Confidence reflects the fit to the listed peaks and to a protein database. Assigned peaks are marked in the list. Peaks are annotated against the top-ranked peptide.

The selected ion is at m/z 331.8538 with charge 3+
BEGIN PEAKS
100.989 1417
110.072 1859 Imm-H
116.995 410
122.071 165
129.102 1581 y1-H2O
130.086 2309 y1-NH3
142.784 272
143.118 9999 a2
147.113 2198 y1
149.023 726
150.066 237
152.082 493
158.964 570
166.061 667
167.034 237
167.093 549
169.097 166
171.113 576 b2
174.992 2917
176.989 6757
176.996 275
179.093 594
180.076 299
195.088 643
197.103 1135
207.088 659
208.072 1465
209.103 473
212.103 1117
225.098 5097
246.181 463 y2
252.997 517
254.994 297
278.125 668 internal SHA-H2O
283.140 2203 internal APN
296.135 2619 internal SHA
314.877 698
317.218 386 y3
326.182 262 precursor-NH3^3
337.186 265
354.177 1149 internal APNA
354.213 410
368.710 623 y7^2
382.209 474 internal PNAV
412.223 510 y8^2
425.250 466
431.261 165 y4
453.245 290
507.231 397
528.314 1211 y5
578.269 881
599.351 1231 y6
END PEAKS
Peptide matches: {"GISHAPNAVK": "99%"}
Elemental formula: C43H72N14O13 | Precursor mass error: -0.8 ppm | Matched intensity: 49% | Cleavages seen: 8 of 9 | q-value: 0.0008 | Source protein: Gamma-glutamyl hydrolase (Ggh, Q62867) | Position in protein: 256-265 | Organism: Rattus norvegicus | Residues the ladder does not order: G1-I2

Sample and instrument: The sample was prepared from Rattus norvegicus. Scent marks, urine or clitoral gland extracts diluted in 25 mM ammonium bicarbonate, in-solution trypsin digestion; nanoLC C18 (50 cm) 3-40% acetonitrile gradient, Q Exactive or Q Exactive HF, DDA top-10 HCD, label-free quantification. Recorded for this sample: method: nanoLC-MS/MS, data-dependent acquisition, label-free. Protein cleavage by trypsin.